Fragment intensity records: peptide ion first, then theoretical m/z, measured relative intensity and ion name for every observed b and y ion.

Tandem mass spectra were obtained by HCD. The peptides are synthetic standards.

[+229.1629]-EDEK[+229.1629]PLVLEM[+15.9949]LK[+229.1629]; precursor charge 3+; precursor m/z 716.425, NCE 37
359.213	140	b1
376.276	430	y1
474.240	470	b2
480.774	430	b4++
489.360	240	y2
529.300	150	b5++
585.842	869	b6++
603.282	190	b3
635.376	999	b7++
636.395	110	y3
691.918	509	b8++
756.440	609	b9++
765.438	60	y4
829.957	60	b10++
837.517	60	y10++
878.522	100	y5
886.499	50	b11++
895.031	30	y11++
960.540	120	b4
977.590	40	y6
1170.677	60	b6
1187.727	50	y8
1269.745	80	b7
1382.830	50	b8
1511.872	40	b9
1771.992	40	b11

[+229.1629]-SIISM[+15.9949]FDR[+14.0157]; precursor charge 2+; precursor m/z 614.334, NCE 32
189.135	999	y1
304.162	30	y2
317.202	190	b1
430.286	220	b2
451.230	30	y3
543.370	250	b3
630.402	140	b4
685.297	40	y5
777.438	70	b5
798.381	40	y6
911.466	20	y7
924.506	20	b6
1039.533	150	b7

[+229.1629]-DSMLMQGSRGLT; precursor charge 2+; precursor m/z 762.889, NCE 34
120.066	62	y1
345.197	999	b1
432.229	437	b2
446.272	62	y4
563.270	749	b3
590.326	187	y6
618.307	624	b9++
646.818	250	b10++
676.354	999	b4
703.360	375	b11++
718.384	125	y7
807.394	562	b5
849.425	250	y8
935.453	312	b6
962.509	187	y9
992.474	125	b7
1079.506	187	b8
1093.549	125	y10
1180.581	500	y11

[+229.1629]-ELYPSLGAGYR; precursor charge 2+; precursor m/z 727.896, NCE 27
175.119	400	y1
338.182	20	y2
359.213	859	b1
395.204	50	y3
466.241	30	y4
472.297	759	b2
523.262	80	y5
635.360	999	b3
723.378	50	y7
732.413	20	b4
819.445	90	b5
820.431	809	y8
932.529	90	b6
983.495	280	y9
989.551	60	b7
1060.588	100	b8
1096.579	280	y10
1117.609	100	b9
1280.672	70	b10